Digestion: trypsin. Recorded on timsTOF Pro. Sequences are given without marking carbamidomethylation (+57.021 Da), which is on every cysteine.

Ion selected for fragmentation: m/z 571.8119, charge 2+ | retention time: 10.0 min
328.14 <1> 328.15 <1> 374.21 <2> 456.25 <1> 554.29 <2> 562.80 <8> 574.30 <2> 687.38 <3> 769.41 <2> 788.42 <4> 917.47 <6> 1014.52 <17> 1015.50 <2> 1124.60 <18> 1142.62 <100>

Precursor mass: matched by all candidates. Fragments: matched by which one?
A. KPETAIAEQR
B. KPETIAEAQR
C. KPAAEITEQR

B

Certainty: very strong, 99%
Identified fragments: y3 +AQR 374.21; y5 +AE 574.30; y6 +I 687.38; y7 +T 788.42; y8 +E 917.47; y9 +P 1014.52; b4 456.25; b7 +IAE 769.41; p-18^2 562.80; p 1142.62; PET internal 328.15